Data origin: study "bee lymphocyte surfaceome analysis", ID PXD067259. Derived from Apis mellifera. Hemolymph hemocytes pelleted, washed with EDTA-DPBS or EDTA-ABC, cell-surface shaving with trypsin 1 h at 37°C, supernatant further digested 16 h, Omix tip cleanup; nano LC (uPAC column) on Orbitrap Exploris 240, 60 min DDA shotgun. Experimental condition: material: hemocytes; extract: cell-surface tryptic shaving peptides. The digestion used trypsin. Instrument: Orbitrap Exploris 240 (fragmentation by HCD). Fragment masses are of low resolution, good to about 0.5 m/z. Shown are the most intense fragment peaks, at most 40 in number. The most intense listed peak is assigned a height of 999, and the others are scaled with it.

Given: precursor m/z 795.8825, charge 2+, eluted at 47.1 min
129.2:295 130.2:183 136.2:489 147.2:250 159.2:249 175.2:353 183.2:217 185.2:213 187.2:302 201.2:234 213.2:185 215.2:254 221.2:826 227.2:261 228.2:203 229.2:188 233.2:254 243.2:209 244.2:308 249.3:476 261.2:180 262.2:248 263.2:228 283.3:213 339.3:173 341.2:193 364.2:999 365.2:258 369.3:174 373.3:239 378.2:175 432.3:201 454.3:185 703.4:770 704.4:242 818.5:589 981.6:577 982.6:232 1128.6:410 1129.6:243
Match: TFDVFYN[Deamidated]TAVWAR (confidence 0.95)
Molecular formula: C76H103N17O21
Calculated monoisotopic mass: 1589.7514 Da
Precursor mass error: -0.6 ppm
Bonds covered: 8 of 12
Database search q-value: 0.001
Protein match: Hexamerin 70b (Hex70b, Q6J4Q1)
Observed mass: 1589.750 Da
Peaks accounted for:
136.2,imm. Y
159.2,imm. W
175.2,y1
221.2,a2
249.3,b2
364.2,b3
365.2,b3+i
432.3,y3
703.4,y6
704.4,y6+i
818.5,y7
981.6,y8
982.6,y8+i
1128.6,y9
1129.6,y9+i